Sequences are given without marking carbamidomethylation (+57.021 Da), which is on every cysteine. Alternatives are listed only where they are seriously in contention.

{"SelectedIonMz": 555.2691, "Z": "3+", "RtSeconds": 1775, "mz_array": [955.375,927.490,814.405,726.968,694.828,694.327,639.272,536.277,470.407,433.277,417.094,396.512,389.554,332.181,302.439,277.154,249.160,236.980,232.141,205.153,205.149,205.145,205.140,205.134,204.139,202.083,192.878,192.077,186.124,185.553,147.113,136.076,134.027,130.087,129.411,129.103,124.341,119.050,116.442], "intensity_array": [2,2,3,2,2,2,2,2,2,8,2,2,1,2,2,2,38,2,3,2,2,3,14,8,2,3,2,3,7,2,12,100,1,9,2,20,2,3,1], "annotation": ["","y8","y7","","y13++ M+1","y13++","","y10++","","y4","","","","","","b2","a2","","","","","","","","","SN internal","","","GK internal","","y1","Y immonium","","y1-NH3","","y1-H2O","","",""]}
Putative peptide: YLSNDGSLHEDTGKK
Conf.: probable
Calculated monoisotopic mass: 1662.7849 Da; Precursor mass error: +0.3 ppm; Intensity explained: 76%; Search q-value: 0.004; Observed mass: 1662.785 Da; Residues whose order the peaks leave open: Y1-L2, S3-D5, G6-S7, H9-D11, T12-K14

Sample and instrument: Digested with trypsin. For these measurements the instrument was Q Exactive.